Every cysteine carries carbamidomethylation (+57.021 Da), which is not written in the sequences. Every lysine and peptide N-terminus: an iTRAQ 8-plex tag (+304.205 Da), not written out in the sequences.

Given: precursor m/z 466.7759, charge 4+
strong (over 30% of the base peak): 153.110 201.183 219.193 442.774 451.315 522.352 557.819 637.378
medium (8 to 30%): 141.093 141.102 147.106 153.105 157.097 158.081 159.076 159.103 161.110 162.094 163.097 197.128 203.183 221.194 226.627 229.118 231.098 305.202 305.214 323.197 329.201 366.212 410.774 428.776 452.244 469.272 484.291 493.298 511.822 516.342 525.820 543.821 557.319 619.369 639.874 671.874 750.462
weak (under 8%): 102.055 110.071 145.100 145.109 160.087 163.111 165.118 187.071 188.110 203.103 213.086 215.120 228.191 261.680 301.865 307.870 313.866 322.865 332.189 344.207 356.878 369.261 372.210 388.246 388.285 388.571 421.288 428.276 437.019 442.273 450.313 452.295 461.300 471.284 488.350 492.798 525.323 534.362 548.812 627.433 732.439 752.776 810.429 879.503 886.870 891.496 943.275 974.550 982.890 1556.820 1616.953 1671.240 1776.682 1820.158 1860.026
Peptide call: M[Oxidation]KTEIDAK
Certainty: firm
Mods: oxidation on M1
Chemical formula: C60[13C]21H142N19[15N]3O24S
Calculated mass: 1863.0904 Da
Precursor mass error: -8.5 ppm
Cleavages seen: 7 of 7
Precursor neutral mass: 1863.074 Da
Assignments:
ion	m/z
y1	451.315
y2	522.352
y2 2+	261.680
y3	637.378
y4	750.462
y5	879.503
b1	452.244
b2 2+	442.774
b3 2+	493.298
b4 2+	557.819
b6 2+	671.874
y3-H2O	619.369
b3-H2O 2+	484.291
b4-H2O 2+	548.812
imm(E)	102.055
whole tag	305.214

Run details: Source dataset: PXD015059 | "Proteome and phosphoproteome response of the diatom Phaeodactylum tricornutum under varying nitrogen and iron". Organism(s): Phaeodactylum tricornutum. Sample details: material: cells; fraction: fraction 4. Instrument: LTQ Orbitrap Velos.